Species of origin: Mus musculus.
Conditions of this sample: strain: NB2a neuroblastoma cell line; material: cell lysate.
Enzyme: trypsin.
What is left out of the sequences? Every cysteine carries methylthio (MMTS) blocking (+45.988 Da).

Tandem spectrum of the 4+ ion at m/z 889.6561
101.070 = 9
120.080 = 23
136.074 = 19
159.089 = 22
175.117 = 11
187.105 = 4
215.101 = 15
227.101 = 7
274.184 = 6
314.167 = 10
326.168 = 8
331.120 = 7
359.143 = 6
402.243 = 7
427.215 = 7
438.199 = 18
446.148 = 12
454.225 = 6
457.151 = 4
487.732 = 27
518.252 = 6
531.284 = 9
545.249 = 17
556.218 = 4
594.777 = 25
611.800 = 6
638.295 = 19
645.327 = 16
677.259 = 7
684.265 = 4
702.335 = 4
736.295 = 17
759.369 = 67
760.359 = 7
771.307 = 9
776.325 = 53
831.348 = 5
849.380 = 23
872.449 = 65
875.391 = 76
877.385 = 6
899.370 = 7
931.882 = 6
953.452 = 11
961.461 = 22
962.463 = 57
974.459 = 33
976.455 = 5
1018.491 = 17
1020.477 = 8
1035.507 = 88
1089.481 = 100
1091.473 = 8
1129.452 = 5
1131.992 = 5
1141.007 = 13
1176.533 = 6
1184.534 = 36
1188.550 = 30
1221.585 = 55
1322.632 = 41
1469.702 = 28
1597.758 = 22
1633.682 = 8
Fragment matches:
* 175.117 = y1
* 274.184 = y2
* 402.243 = y3
* 531.284 = y4
* 645.327 = y5
* 759.369 = y6
* 872.449 = y7
* 1035.507 = y8
* 518.252 = y8^2+
* 1221.585 = y9
* 1322.632 = y10
* 1469.702 = y11
* 1597.758 = y12
* 1141.007 = y18^2+
* 1184.534 = y19^2+
* 427.215 = b4
* 677.259 = b6
* 776.325 = b7
* 875.391 = b8
* 974.459 = b9
* 1089.481 = b10
* 1188.550 = b11
* 1633.682 = b15
* 1018.491 = y8-NH3
* 953.452 = y15-NH3^2+
* 187.105 = internal VS
* 215.101 = internal VD
* 227.101 = internal PE
* 314.167 = internal VVD
* 326.168 = internal PEV
* 331.120 = internal SQD
* 446.148 = internal SQDD
* 454.225 = internal PEVQ
* 457.151 = internal DDPE
* 702.335 = internal PEVQFT
* 101.070 = immonium Q
* 120.080 = immonium F
* 136.074 = immonium Y
* 159.089 = immonium W
Possible sequences:
#1 TPEVTCVVVDVSQDDPEVQFTWYINNEQVR, very likely
#2 PTEVTCVVVDVSQDDPEVQFTWYINNEQVR, long shot
Two adjacent residues could be the other way round.
Mods: only the fixed ones; Elemental formula: C155H235N39O53S2; Calculated mass: 3554.6334 Da; Precursor error: -10.7 ppm; Bonds covered: 21 of 29; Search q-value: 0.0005